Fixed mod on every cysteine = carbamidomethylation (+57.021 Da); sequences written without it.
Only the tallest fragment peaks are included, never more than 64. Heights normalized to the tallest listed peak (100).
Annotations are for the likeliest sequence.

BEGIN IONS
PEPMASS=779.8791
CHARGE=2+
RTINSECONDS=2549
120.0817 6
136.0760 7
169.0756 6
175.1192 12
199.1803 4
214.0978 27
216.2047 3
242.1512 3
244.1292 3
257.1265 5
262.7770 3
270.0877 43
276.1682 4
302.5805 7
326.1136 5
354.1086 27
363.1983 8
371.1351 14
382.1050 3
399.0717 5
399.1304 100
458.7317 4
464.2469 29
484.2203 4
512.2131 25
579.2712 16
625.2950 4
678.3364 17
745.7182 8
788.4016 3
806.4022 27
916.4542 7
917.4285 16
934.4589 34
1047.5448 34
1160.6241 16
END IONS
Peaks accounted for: {"y1 +R": 175.1192, "y6": 806.4022, "y7 +Q": 934.4589, "y8 +L": 1047.5448, "b4": 512.2131, "b5 +L": 625.2950, "y7-H2O": 916.4542, "y7-NH3": 917.4285, "y7-H2O(2+)": 458.7317}
Rank 1: (ac)-M(ox)PPQLQETRMNR
Reliability: possible
Other candidates: none
Precursor neutral mass: 1557.744 Da

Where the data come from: The digesting enzyme was trypsin. Acquired on Q Exactive HF with HCD.